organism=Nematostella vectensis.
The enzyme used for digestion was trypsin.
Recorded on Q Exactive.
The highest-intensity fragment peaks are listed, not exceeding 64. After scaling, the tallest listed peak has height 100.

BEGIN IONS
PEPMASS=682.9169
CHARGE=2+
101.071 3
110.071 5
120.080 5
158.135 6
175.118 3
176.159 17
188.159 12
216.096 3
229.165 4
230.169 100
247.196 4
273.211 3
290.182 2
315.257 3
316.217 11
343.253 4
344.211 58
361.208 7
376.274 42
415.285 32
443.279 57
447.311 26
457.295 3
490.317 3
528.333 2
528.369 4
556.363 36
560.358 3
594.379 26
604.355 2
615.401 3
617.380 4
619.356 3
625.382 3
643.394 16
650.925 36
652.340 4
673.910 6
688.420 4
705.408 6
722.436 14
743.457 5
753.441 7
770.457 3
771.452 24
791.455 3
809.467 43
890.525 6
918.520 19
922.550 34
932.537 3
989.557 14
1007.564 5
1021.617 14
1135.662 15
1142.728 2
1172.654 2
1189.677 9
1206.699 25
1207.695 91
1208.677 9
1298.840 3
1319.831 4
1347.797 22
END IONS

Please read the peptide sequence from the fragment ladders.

Taking the precursor at m/z 682.9169 with its charge of 2+, we get a neutral mass of 1363.819 Da.

With water plus a proton (19.018) as the starting point, the y ladder from the C-terminus reads:
y1 376.274: +357.256 = K(+229.16)
y2 447.311: +71.037 = A
y3 594.379: +147.068 = F
y4 722.436: +128.057 = Q
y5 809.467: +87.031 = S
y6 922.550: +113.083 = L/I
y7 1021.617: +99.067 = V
From the last y ion up to MH+: 343.21 = N with the terminal +229.16

b series, read from the N-terminus, beginning at a proton (1.007):
b1 344.211: +343.204 = N with the terminal +229.16
b2 443.279: +99.068 = V
b3 556.363: +113.084 = L/I
b4 643.394: +87.031 = S
b5 771.452: +128.058 = Q
b6 918.520: +147.068 = F
b7 989.557: +71.037 = A
End of the b ladder to MH+ - H2O: 357.26 = K(+229.16)

The spectrum matches (tmt)-NVLSQFAK(tmt), whose calculated mass is 1363.823 Da. The ladders do not distinguish L from I.

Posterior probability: 0.99
Peak labels: y1 at 376.27, y2 at 447.31, y3 at 594.38, y4 at 722.44, y5 at 809.47, y6 at 922.55, y7 at 1021.62, b1 at 344.21, b2 at 443.28, b3 at 556.36, b4 at 643.39, b5 at 771.45, b6 at 918.52, b7 at 989.56, y4-NH3 at 705.41, y5-H2O at 791.46, b4-H2O at 625.38, b5-H2O at 753.44, a1 at 316.22, a2 at 415.29, a3 at 528.37, a4 at 615.40, a5 at 743.46, a6 at 890.53, precursor-H2O 2+ at 673.91, SQ internal at 216.10, Imm-Q at 101.07, Imm-F at 120.08, tag ion at 230.17